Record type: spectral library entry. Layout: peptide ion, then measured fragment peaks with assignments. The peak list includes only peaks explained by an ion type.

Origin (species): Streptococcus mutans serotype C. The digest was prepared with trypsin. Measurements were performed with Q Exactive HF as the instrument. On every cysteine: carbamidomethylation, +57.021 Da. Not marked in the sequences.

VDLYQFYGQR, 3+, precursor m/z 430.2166
	101.071 | 771 imm. Q
	120.081 | 10000 imm. F
	136.076 | 4473 imm. Y
	158.092 | 362 y1-NH3
	175.119 | 1880 y1
	186.087 | 181 internal GQ
	215.103 | 459 b2
	249.159 | 353 internal LY-CO
	277.154 | 158 internal LY
	292.130 | 513 internal YQ
	303.177 | 513 y2
	328.187 | 1032 b3
	343.172 | 349 y3-NH3
	360.198 | 4023 y3
	463.255 | 293 a4
	491.248 | 184 b4
	506.232 | 168 y4-NH3
	523.262 | 2216 y4
	619.314 | 302 b5
	670.330 | 922 y5
	748.372 | 161 b6-H2O
	781.359 | 309 y6-NH3
	798.397 | 324 y6
Conf.: 99%

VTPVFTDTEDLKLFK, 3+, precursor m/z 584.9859
	129.102 | 6609 y1-H2O
	130.086 | 2961 y1-NH3
	147.113 | 4811 y1
	173.128 | 10000 a2
	201.123 | 6636 b2
	294.181 | 4835 y2
	324.726 | 1731 y5++
	344.195 | 2395 internal PVF
	407.265 | 3286 y3
	497.285 | 1253 y8++
	535.361 | 3150 y4
	554.800 | 1222 y9++
	560.270 | 2104 internal PVFTD
	605.320 | 2470 y10++
	648.441 | 3405 y5
	669.852 | 1193 y11-H2O++
	678.854 | 4857 y11++
	763.471 | 3778 y6
	892.512 | 2207 y7
	993.563 | 3618 y8
	1108.586 | 5433 y9
	1209.634 | 5949 y10
	1356.707 | 5081 y11
Conf.: 99%

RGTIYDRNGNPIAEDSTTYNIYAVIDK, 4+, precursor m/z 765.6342
	262.139 | 3643 y2
	278.113 | 3147 internal YN
	334.177 | 2717 internal YAV
	375.223 | 3704 y3
	474.290 | 1534 y4
	545.327 | 3335 y5
	574.283 | 9775 b10++
	679.350 | 7778 b12++
	706.347 | 1373 b6
	708.391 | 9033 y6
	714.869 | 3606 b13++
	715.372 | 3726 b13++ M+1
	779.389 | 1523 b14++
	779.893 | 2764 b14++ M+1
	836.901 | 10000 b15++
	871.419 | 1511 b16-H2O++
	880.424 | 3057 b16++
	921.941 | 3062 b17-H2O++
	935.514 | 8066 y8
	972.456 | 4124 b18-H2O++
	981.458 | 1637 b18++
	1098.569 | 3545 y9
	1120.022 | 3162 b20++
Conf.: 99%

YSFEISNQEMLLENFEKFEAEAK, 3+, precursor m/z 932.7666
	218.149 | 6577 y2
	223.107 | 7452 a2
	233.092 | 4179 b2-H2O
	251.102 | 5782 b2
	364.150 | 5483 internal SFE
	380.160 | 5863 b3-H2O
	418.228 | 4011 y4
	527.209 | 5105 b4
	694.339 | 4400 y6
	822.429 | 3954 y7
	951.474 | 2424 y8
	1079.003 | 5324 y18++
	1098.550 | 1876 y9
	1135.568 | 1836 y19++
	1212.572 | 5740 y10
	1341.635 | 10000 y11
	1342.617 | 5552 b11
	1454.721 | 9287 y12
	1455.700 | 6343 b12
	1567.774 | 5039 y13
	1827.875 | 1812 y15
Conf.: 90%

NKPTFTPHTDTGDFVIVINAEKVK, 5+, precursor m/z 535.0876
	185.165 | 10000 internal VI-CO
	186.088 | 467 internal NA
	213.159 | 5010 internal VI
	219.149 | 848 internal FV-CO
	225.134 | 977 b2-H2O
	226.118 | 4312 b2-NH3
	228.135 | 682 internal IN
	235.118 | 773 internal PH
	243.145 | 2098 b2
	246.182 | 617 y2
	247.144 | 486 internal FV
	299.172 | 486 internal INA
	315.128 | 536 internal NAE
	374.274 | 1141 y3
	401.244 | 2487 y7++
	450.779 | 2642 y8++
	503.318 | 1235 y4
	507.321 | 2917 y9++
	556.855 | 595 y10++
	574.356 | 2223 y5
	588.314 | 718 b5
	671.370 | 1143 y6-NH3
	688.398 | 7666 y6
	706.824 | 3230 b13++
	771.851 | 503 b14-NH3++
	780.356 | 1306 b14++
	784.458 | 751 y7-NH3
	801.482 | 9419 y7
	900.551 | 3542 y8
	1013.629 | 654 y9
Conf.: 99%